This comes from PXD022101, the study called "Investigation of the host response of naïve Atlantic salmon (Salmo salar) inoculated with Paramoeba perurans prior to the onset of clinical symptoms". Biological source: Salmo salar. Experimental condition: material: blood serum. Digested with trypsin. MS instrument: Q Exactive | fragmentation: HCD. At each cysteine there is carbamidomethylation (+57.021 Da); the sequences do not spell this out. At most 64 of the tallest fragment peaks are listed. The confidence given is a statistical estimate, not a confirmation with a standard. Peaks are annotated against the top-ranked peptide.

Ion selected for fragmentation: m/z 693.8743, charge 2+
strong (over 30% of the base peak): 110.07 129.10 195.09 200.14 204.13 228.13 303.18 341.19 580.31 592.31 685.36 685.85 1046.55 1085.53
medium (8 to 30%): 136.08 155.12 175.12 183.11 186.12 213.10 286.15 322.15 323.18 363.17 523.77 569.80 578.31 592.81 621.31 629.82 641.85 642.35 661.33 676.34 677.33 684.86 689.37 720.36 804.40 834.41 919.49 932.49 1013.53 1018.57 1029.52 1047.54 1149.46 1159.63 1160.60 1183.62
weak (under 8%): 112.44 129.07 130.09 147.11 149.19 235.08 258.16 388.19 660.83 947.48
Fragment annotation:
  147.11 y1
  204.13 y2
  341.19 y3
  804.40 y7
  932.49 y8
  523.77 y9²⁺
  1159.63 y10
  580.31 y10²⁺
  228.13 b2
  720.36 b6
  834.41 b7
  947.48 b8
  1046.55 b9
  1183.62 b10
  592.31 b10²⁺
  129.10 y1-H2O
  130.09 y1-NH3
  186.12 y2-H2O
  323.18 y3-H2O
  1029.52 b9-NH3
  200.14 a2
  919.49 a8
  1018.57 a9
  684.86 precursor-H2O²⁺
  685.36 precursor-NH3²⁺
  195.09 HG internal
  110.07 imm(H)
Potential peptides:
- NLLNKDNIVHGK + a sodium ion in place of a proton (+21.982 Da) (site open): fairly high, 90%